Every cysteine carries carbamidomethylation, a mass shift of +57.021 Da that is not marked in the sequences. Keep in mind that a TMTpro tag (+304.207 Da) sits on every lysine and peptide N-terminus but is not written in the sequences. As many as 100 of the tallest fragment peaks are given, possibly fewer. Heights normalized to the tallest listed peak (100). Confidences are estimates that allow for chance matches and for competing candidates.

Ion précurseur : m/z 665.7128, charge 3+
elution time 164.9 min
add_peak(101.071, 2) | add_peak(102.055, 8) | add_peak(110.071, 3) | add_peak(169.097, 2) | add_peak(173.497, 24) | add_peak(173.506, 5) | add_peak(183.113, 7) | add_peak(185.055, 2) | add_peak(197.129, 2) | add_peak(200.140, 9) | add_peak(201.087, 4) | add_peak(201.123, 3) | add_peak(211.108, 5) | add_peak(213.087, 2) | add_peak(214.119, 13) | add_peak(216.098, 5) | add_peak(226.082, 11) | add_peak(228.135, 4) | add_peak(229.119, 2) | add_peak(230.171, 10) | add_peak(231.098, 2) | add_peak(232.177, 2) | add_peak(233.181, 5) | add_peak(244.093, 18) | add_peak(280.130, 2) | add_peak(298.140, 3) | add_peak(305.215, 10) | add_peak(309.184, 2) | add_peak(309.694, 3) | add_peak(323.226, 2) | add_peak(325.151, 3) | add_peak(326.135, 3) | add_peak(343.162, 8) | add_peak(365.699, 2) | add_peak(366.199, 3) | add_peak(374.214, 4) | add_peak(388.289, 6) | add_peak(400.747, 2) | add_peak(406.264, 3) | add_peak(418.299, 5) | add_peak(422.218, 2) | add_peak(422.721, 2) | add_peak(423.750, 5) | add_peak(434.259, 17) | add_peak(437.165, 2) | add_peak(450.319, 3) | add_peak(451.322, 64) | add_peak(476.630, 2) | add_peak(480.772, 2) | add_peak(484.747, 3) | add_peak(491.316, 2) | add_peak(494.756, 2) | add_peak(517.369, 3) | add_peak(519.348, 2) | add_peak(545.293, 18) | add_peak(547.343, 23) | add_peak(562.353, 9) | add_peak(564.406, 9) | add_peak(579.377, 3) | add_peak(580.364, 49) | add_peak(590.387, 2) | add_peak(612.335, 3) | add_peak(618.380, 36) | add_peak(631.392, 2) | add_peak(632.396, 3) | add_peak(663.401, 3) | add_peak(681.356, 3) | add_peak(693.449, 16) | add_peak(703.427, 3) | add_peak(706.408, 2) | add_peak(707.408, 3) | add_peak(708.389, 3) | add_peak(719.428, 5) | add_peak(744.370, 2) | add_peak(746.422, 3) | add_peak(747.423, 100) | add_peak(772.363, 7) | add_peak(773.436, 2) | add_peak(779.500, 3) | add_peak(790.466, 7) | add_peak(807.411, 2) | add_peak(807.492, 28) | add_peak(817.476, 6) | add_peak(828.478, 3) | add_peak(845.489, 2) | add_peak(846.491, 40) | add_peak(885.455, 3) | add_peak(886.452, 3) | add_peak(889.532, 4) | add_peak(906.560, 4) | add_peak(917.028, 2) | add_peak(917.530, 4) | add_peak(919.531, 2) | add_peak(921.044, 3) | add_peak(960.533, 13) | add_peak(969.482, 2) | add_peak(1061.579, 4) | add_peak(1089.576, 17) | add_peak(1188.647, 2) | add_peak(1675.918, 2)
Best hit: EIAEVNEVNLEK
How sure: near certain, 99%
Mods: only the fixed ones; Chemical formula: C75[13C]14H149N17[15N]4O29; Precursor error: -0.8 ppm; Matched intensity: 70%; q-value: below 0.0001; Protein match: Kinetochore-associated protein 1 (Kntc1, Q8C3Y4); Species: Mus musculus; Neutral mass: 1994.117 Da
Assignments: 102.055: immonium E | 200.140: int NL-CO | 201.087: int AE | 201.123: int EV-CO | 211.108: int EV-H2O | 214.119: int VN | 216.098: int NE-CO | 226.082: int NE-H2O | 228.135: int NL | 229.119: int EV | 244.093: int NE | 305.215: whole tag | 325.151: int EVN-H2O | 343.162: int EVN | 406.264: a1 | 434.259: b1 | 451.322: y1 | 519.348: a2 | 547.343: b2 | 562.353: y2-H2O | 580.364: y2 | 590.387: a3 | 618.380: b3 | 693.449: y3 | 719.428: a4 | 747.423: b4 | 790.466: y4-NH3 | 807.492: y4 | 828.478: b5-H2O | 846.491: b5 | 889.532: y5-NH3 | 906.560: y5 | 960.533: b6 | 1061.579: a7 | 1089.576: b7 | 1188.647: b8

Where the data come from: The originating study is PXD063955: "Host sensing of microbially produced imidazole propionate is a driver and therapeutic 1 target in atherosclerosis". The material is from Mus musculus. Cells lysed in 2% SDS/TCEP buffer with protease and phosphatase inhibitors, boiled, clarified; protein digested and analysed by LC-MS/MS on an Orbitrap Fusion, likely isobaric-labelled multiplexes with peptide fractions. Proteins were cut into peptides with trypsin. Mass spectrometer Orbitrap Fusion, fragmentation HCD.